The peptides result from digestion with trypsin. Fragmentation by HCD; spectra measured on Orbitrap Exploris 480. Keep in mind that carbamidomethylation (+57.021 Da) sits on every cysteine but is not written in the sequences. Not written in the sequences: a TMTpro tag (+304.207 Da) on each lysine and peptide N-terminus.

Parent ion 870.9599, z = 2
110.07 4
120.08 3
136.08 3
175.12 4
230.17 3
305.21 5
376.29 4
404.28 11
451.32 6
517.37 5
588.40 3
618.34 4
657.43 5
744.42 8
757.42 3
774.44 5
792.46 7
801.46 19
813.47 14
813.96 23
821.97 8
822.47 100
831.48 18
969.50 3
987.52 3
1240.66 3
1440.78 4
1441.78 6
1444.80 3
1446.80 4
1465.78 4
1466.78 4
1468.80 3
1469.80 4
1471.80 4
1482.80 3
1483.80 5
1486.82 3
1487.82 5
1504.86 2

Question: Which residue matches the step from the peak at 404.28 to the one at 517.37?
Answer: The step is 113.09; leucine or isoleucine (L/I) has residue mass 113.08 and matches it.

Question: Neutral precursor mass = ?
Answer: M = (m/z − 1.00728) × 2 = 1739.905 Da.

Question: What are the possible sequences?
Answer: VLAS(+79.97)PDRLWGSR
Reliability: firm, 99%
Other possibilities: none

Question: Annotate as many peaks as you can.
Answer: 175.12 y1 | 618.34 y5 | 774.44 y6 | 404.28 b1 | 517.37 b2 | 588.40 b3 | 757.42 y6-NH3 | 657.43 b4-H3PO4 | 376.29 a1 | 821.97 p-H3PO4 2+ | 305.21 cleaved tag